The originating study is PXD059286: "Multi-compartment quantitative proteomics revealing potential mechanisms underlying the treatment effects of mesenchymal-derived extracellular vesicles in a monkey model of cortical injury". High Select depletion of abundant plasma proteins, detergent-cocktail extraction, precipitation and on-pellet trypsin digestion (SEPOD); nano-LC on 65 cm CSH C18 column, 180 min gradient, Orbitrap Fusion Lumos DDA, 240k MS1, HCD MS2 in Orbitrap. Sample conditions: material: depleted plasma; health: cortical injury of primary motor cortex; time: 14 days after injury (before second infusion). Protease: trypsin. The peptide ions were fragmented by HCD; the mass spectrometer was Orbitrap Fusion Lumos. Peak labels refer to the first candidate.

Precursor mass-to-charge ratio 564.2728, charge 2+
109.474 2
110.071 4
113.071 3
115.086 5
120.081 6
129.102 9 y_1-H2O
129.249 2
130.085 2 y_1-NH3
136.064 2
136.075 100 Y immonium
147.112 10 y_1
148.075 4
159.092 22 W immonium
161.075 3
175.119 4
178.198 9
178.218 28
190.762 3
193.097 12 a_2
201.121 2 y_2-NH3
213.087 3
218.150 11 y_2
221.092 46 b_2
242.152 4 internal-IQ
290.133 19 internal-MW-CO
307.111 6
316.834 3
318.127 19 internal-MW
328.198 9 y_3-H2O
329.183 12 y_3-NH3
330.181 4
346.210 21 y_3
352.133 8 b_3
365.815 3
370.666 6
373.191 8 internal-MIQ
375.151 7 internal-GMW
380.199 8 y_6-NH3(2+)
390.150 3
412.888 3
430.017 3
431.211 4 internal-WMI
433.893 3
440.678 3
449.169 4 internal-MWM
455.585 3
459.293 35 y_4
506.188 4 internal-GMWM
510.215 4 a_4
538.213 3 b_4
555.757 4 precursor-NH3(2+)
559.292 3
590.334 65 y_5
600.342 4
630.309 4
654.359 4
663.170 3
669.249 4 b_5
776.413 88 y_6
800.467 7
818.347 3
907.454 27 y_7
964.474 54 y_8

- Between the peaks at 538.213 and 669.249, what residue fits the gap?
  The distance between the peaks is 131.036, which fits the residue mass of methionine (M), 131.040.

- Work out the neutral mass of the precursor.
  The neutral mass is 1126.531 Da, from (m/z − 1.00728) × 2.

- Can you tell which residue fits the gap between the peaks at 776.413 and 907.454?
  Gap: 131.041 | Match: methionine (M) | Residue mass: 131.040

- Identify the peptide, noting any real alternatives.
  1. YGMWMIQAK (very strong, 99%)

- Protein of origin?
  Complement C5 (C5, F7GHV1), residues 196 to 204 (not unique: other genes encoding it, 1).